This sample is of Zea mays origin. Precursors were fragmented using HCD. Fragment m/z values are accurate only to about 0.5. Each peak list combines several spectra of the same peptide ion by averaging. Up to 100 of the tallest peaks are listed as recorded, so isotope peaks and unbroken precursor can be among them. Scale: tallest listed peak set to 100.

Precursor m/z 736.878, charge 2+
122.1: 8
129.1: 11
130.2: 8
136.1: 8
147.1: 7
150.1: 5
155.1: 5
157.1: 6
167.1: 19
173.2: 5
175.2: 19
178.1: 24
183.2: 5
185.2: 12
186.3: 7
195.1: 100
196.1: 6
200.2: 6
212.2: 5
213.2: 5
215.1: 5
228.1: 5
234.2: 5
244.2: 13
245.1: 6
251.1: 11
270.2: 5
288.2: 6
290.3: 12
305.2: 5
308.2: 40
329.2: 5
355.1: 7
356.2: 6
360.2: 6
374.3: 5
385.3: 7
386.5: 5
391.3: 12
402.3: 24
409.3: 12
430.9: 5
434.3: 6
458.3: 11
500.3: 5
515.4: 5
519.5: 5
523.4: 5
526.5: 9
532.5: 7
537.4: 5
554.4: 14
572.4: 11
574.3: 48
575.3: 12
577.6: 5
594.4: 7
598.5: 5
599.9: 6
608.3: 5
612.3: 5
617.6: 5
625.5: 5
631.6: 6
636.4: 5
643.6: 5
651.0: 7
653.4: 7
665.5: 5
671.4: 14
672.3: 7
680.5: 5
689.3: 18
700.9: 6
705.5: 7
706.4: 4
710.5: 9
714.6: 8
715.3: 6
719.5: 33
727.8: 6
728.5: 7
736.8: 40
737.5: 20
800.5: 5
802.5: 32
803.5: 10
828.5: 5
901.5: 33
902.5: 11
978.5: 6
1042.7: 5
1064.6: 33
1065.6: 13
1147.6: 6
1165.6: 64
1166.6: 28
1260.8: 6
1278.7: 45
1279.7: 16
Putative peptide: GHLTYVLDGDNLR
Confidence: high
Modified residues: none
Intensity explained: 59%
Backbone bonds with an ion: 10 of 12
Residues whose order the peaks leave open: G1-H2, G9-D10
Ion assignments: imm(Y) (136.1) | a2 (167.1) | y1 (175.2) | b2-17 (178.1) | b2 (195.1) | y2 (288.2) | b3-18 (290.3) | b3 (308.2) | y3-17 (385.3) | b4-18 (391.3) | y3 (402.3) | b4 (409.3) | y4-17 (500.3) | b5-18 (554.4) | b5 (572.4) | y5 (574.3) | y5+i (575.3) | b6-18 (653.4) | b6 (671.4) | y6 (689.3) | y7 (802.5) | y7+i (803.5) | y8 (901.5) | y8+i (902.5) | y9 (1064.6) | y9+i (1065.6) | y10-18 (1147.6) | y10 (1165.6) | y10+i (1166.6) | y11-18 (1260.8) | y11 (1278.7) | y11+i (1279.7)